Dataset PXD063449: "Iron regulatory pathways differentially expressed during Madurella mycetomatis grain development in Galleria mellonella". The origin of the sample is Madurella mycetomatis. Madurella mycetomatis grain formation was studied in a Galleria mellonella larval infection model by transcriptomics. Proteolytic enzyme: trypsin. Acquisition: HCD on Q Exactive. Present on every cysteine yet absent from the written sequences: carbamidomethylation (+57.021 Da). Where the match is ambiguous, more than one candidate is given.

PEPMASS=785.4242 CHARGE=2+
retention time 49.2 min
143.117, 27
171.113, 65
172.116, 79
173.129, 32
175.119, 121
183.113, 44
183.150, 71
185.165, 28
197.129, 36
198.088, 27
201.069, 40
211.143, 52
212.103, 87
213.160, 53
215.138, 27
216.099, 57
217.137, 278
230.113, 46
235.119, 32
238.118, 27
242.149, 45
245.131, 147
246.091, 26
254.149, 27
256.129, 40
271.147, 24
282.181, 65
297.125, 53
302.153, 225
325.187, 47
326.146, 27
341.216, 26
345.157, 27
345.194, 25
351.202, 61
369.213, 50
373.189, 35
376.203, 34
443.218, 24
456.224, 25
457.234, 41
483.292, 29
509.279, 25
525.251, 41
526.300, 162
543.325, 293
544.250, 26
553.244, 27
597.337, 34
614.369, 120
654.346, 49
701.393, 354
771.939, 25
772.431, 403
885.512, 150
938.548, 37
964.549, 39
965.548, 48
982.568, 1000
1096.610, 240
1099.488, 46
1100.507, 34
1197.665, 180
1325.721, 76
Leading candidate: MLGATNPLASAPGTIR (confidence 0.99)
Elemental formula: C67H116N20O21S
Intensity explained: 80%
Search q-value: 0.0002
Organism: Madurella mycetomatis
Specificity: one end was not made by the enzyme
Fragment annotation:
internal LG-CO: 143.117
internal LG: 171.113
y1: 175.119
internal PL-CO: 183.150
internal TI-H2O: 197.129
internal TN-H2O: 198.088
internal PL: 211.143
internal NP: 212.103
internal TI: 215.138
internal TN: 216.099
a2: 217.137
internal GAT: 230.113
internal SAP-H2O: 238.118
internal LGA: 242.149
b2: 245.131
internal SAP: 256.129
internal PLA: 282.181
b3: 302.153
internal NPL: 325.187
a4: 345.194
internal PLAS: 369.213
b4: 373.189
b5-H2O: 456.224
y5-NH3: 526.300
y5: 543.325
y6-NH3: 597.337
y7: 701.393
y8: 772.431
y9: 885.512
y10-H2O: 964.549
y10-NH3: 965.548
y10: 982.568
y11: 1096.610
y12: 1197.665
y14: 1325.721